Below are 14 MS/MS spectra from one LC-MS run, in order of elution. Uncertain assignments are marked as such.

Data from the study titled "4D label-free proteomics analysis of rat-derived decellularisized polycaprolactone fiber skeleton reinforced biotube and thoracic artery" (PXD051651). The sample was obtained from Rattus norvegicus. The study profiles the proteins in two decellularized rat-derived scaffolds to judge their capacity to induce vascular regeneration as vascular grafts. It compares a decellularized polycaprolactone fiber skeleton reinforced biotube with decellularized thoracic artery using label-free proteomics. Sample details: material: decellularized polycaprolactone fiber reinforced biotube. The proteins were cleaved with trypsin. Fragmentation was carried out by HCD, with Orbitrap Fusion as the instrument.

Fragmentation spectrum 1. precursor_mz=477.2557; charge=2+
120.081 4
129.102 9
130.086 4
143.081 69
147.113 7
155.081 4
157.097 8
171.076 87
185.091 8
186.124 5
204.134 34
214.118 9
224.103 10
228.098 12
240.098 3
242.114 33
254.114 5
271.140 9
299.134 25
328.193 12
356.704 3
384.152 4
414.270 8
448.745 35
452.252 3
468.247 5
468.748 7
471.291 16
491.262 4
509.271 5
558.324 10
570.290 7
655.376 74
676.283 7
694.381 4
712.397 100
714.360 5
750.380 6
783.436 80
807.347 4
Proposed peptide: GP[+15.9949]AGPSGPIGK - fairly high
Peak identities: y8 (712.397), b2 (171.076), y9 (783.436), y7 (655.376), a2 (143.081), y10^2+ (448.745), y2 (204.134), b3 (242.114), b4 (299.134), y5 (471.291), y7^2+ (328.193), b3-H2O (224.103), y6 (558.324), a4 (271.140), a3 (214.118), y1-H2O (129.102), y4 (414.270), int P[+15.9949]A-CO (157.097), int P[+15.9949]A (185.091), y1 (147.113), b9 (750.380), parent-H2O^2+ (468.247), int PSGPIG (509.271), y2-H2O (186.124), y1-NH3 (130.086), int GP (155.081), int PSGPI (452.252), y8^2+ (356.704)

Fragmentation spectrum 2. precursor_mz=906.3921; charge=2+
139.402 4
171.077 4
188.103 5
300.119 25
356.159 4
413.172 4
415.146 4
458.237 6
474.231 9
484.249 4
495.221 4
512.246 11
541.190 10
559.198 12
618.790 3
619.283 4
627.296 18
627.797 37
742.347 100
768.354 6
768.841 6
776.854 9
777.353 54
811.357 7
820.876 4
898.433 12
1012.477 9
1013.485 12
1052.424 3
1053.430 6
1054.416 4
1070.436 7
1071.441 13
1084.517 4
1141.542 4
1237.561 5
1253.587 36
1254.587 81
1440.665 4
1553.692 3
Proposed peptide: DGSP[+15.9949]GEP[+15.9949]GANGVPGNP[+15.9949]GER - very low; DGSP[+15.9949]GEP[+15.9949]GANGVP[+15.9949]GNPGER - very low
Too few site-determining ions to place the modification firmly.
Peak identities for the leading candidate: y7 (742.347), y13 (1253.587), int P[+15.9949]GE (300.119), y13^2+ (627.296), y9 (898.433), b6 (559.198), y10 13C (1013.485), int P[+15.9949]GANGV (512.246), b6-H2O (541.190), y10 (1012.477), y4 (474.231), y16^2+ (776.854), b12 (1070.436), y17-H2O^2+ (811.357), int P[+15.9949]GAN (356.159), int P[+15.9949]G (171.077), b12-H2O (1052.424)

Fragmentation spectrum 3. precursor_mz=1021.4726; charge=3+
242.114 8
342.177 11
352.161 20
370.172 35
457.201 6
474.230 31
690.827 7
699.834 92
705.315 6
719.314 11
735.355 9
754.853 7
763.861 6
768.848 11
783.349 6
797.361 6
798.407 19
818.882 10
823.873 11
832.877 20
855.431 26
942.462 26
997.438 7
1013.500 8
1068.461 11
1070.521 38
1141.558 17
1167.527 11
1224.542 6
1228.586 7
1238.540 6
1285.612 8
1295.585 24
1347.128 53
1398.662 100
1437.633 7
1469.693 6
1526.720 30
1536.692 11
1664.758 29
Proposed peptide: unidentified

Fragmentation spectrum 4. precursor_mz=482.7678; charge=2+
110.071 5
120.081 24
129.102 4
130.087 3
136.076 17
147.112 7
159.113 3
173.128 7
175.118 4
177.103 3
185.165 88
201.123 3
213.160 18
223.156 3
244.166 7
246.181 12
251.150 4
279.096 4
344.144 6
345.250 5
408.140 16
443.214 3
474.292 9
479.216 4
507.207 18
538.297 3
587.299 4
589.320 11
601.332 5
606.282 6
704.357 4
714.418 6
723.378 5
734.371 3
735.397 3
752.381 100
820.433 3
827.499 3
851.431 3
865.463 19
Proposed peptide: VIYDEVVK - fairly high
Peak identities: y6 (752.381), a2 (185.165), y7 (865.463), int YDEV (507.207), b2 (213.160), imm Y (136.076), int YDE (408.140), y2 (246.181), y5 (589.320), y4 (474.292), y1 (147.112), int DEV (344.144), y3 (345.250), y1-H2O (129.102), int YD (279.096), y6-H2O (734.371), y1-NH3 (130.087), int DEVV (443.214)

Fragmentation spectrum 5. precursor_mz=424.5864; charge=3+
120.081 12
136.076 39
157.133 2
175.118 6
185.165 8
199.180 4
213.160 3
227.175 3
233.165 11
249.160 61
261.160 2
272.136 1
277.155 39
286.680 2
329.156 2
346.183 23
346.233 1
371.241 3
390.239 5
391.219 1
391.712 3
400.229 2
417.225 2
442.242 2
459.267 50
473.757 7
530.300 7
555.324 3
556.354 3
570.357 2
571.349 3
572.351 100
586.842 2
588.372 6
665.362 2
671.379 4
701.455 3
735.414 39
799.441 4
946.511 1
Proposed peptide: VLLFQN[+0.9840]GKPVR - fairly high
Peak identities: imm F (120.081), a2 (185.165), y8^2+ (473.757), y9^2+ (530.300), y1 (175.118), y6 (671.379), y7 (799.441), b2 (213.160), y5 (556.354), y7-NH3^2+ (391.712), y3 (371.241), y10^2+ (586.842), y7^2+ (400.229), y8 (946.511)

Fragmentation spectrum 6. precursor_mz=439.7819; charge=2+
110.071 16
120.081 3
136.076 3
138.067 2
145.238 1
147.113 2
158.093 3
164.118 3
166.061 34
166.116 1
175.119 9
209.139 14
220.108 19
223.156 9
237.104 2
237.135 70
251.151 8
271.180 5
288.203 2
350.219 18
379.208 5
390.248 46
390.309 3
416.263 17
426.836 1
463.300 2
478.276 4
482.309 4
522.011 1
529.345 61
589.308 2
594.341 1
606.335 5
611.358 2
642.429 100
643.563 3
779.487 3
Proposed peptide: VHIIGALR - high
Peak identities: y6 (642.429), b2 (237.135), y5 (529.345), y7^2+ (390.248), b3 (350.219), y4 (416.263), imm H (110.071), a2 (209.139), int HI-CO (223.156), y1 (175.119), int HI (251.151), y2-NH3 (271.180), y7 (779.487), y1-NH3 (158.093), y2 (288.203), b4 (463.300)

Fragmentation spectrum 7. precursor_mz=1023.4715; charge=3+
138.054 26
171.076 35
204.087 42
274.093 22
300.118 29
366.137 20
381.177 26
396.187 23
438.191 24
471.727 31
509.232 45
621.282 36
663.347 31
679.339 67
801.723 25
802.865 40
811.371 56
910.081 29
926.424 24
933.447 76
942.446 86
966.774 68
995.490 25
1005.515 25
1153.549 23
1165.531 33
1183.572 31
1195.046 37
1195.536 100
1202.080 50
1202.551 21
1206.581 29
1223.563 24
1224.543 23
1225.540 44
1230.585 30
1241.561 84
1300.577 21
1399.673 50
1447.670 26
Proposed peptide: GLP[+15.9949]GPP[+15.9949]GAPGPQGFQGPPGEP[+15.9949]GEP[+15.9949]GASGPMGPR - low
Peak identities: y25^2+ (1195.536), y10 (942.446), y13 (1241.561), y31^3+ (966.774), b8 (679.339), y17^2+ (811.371), int P[+15.9949]GPP[+15.9949]GA (509.232), y17-NH3^2+ (802.865), y13^2+ (621.282), y10^2+ (471.727), int GEP[+15.9949] (300.118), int P[+15.9949]GPP[+15.9949] (381.177), y13-H2O (1223.563), int P[+15.9949]GAPG (396.187), y13-NH3 (1224.543)

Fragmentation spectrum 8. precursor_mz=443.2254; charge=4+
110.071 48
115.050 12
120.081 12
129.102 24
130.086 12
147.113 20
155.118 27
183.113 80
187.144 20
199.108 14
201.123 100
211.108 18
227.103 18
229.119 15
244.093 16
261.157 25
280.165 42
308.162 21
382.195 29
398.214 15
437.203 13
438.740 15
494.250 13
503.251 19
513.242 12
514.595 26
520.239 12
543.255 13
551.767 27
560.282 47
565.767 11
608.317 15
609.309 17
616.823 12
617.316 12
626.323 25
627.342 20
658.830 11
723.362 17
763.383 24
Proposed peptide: DLPET[-18.0106]LNELHLDHNK - very low; D[-18.0106]LPETLNELHLDHNK - very low; DLPE[-18.0106]TLNELHLDHNK - very low
Too few site-determining ions to place the modification firmly.
Peak identities for the leading candidate: a2 (201.123), imm H (110.071), y9^2+ (560.282), y6^2+ (382.195), y9-NH3^2+ (551.767), y13^3+ (514.595), y5 (626.323), y2 (261.157), y1-H2O (129.102), y6 (763.383), b3-H2O (308.162), y1 (147.113), y8^2+ (503.251), int PE (227.103), b2-H2O (211.108), y5-NH3 (609.309), int NE (244.093), y7^2+ (438.740), y3 (398.214), y5-H2O (608.317), b2 (229.119), int PE-CO (199.108), y8-H2O^2+ (494.250), b4-H2O (437.203), y10^2+ (616.823), y4 (513.242), y1-NH3 (130.086), b5-H2O (520.239)

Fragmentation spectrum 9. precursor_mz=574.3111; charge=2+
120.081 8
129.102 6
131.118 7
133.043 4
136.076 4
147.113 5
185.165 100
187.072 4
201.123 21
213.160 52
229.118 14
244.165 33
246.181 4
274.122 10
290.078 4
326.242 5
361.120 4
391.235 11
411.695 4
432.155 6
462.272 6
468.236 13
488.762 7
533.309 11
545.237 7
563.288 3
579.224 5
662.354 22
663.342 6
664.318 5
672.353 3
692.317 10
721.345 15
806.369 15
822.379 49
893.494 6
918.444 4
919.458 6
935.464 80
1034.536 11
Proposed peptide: LVLC[+57.0215]EAAFPK - high
Peak identities: a2 (185.165), y8 (935.464), b2 (213.160), y7 (822.379), y2 (244.165), y6 (662.354), y8^2+ (468.236), y3 (391.235), y9 (1034.536), y5 (533.309), int LC[+57.0215] (274.122), imm F (120.081), y4 (462.272), int C[+57.0215]EAA (432.155), y1-H2O (129.102), y1 (147.113), b3 (326.242), y7^2+ (411.695), int C[+57.0215]EA (361.120), int C[+57.0215]E (290.078), imm C(cam) (133.043), y8-NH3 (918.444)

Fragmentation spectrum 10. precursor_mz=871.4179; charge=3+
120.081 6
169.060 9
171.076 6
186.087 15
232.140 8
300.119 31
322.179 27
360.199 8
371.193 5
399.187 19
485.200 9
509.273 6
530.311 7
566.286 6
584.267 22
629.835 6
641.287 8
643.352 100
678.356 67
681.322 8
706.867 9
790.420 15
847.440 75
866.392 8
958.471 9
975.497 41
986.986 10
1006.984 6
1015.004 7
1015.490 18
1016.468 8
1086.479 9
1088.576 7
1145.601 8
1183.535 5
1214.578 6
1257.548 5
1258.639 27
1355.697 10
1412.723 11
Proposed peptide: GQP[+15.9949]GEVGPQGYNGPP[+15.9949]GLQGFP[+15.9949]GLQGR - medium
Peak identities: y6 (643.352), y8 (847.440), y13^2+ (678.356), y9 (975.497), int P[+15.9949]GE (300.119), y12 (1258.639), y6^2+ (322.179), b6 (584.267), int P[+15.9949]GEV (399.187), b2 (186.087), y7 (790.420), y14 (1412.723), y13 (1355.697), b2-NH3 (169.060), y9-NH3 (958.471), b5 (485.200), y14^2+ (706.867), b11 (1086.479), b9 (866.392), y11 (1145.601), y2 (232.140), y3 (360.199), b7 (641.287), y5 (530.311), y10 (1088.576), y20^2+ (1015.004), int P[+15.9949]G (171.076), y12^2+ (629.835), int PP[+15.9949]GLQ (509.273), imm F (120.081), b13 (1257.548)

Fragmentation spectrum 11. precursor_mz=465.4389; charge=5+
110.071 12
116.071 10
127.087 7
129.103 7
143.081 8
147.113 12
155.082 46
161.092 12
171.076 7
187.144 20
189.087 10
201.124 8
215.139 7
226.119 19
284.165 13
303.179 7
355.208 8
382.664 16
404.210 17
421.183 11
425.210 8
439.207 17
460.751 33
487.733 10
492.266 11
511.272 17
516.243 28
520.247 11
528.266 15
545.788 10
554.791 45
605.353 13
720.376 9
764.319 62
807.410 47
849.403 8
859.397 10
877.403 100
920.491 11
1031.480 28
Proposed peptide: [+26.0157]-AADHVEDLPGALSTLSDLHAHK - medium
Peak identities: b8 (877.403), b7 (764.319), y7 (807.410), int PG (155.082), y10^2+ (554.791), y8^2+ (460.751), b10^2+ (516.243), b10 (1031.480), int TL-CO (187.144), int PGA (226.119), y9^2+ (511.272), y7^2+ (404.210), b8^2+ (439.207), b7^2+ (382.664), y5 (605.353), imm H (110.071), int ST-CO (161.092), y1 (147.113), y4 (492.266), b4 (421.183), b5 (520.247), y8 (920.491), int ST (189.087), b8-H2O (859.397), b9^2+ (487.733), y10-H2O^2+ (545.788), y6 (720.376), y3 (355.208), int LS (201.124), y1-H2O (129.103), int PG-CO (127.087), int ST-H2O (171.076), y5^2+ (303.179), int TL (215.139)

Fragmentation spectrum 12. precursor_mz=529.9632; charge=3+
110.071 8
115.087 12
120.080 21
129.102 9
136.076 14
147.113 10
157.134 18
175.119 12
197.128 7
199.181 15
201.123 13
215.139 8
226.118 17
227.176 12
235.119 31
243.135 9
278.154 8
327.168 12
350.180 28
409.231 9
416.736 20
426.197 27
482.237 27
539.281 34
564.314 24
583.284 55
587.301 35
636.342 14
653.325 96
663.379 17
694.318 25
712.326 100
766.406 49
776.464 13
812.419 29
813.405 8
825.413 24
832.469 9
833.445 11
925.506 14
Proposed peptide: KTDELPQLVTLPHP - fairly high
Peak identities: b5 (587.301), y2-H2O (235.119), b7 (812.419), y3 (350.180), y5 (564.314), y6 (663.379), b8 (925.506), y7 (776.464), b3-H2O (327.168), imm H (110.071)

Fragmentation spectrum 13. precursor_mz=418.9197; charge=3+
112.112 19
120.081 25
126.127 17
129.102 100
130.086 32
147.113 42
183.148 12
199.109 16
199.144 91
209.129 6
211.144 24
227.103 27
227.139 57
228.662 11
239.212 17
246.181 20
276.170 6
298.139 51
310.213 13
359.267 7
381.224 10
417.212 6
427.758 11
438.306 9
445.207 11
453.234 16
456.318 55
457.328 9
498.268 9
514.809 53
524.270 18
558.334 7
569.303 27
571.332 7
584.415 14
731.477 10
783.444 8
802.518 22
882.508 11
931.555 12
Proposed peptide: [+26.0157]-ISPEAFKPLVK - fairly high
Peak identities: y1-H2O (129.102), a2 (199.144), b2 (227.139), y4 (456.318), y9^2+ (514.809), int PEA (298.139), y1 (147.113), y1-NH3 (130.086), int PE (227.103), imm F (120.081), int PL (211.144), y7 (802.518), y2 (246.181), a1 (112.112), b5 (524.270), b4 (453.234), int PE-CO (199.109), y5 (584.415), int PLV (310.213), y8 (931.555), int PL-CO (183.148), y4^2+ (228.662), int PEAF (445.207), y6 (731.477), y4-H2O (438.306), y3 (359.267), b2-H2O (209.129), int FK (276.170)

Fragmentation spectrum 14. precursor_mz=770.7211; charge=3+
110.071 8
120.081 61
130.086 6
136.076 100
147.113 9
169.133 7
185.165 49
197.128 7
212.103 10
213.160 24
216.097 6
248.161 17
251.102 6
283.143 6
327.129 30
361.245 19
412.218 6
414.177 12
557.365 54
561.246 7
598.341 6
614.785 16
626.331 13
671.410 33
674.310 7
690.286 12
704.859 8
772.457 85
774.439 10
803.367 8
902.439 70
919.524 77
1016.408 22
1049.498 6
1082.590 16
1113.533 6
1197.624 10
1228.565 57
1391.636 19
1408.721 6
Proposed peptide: VLEFHFEPNDYFTNPVLTK - high
Peak identities: imm Y (136.076), y7 (772.457), y8 (919.524), b7 (902.439), imm F (120.081), b10 (1228.565), y5 (557.365), a2 (185.165), y6 (671.410), int PND (327.129), b2 (213.160), b11 (1391.636), y3 (361.245), y2 (248.161), y9 (1082.590), b10^2+ (614.785), b5 (626.331), int EFH (414.177), y10 (1197.624), int PN (212.103), y1 (147.113), y12^2+ (704.859), imm H (110.071), int PV (197.128), int EFHF (561.246), int PV-CO (169.133), y17^2+ (1049.498), y1-NH3 (130.086), b9 (1113.533), int TNPV (412.218), y12 (1408.721), int TN (216.097)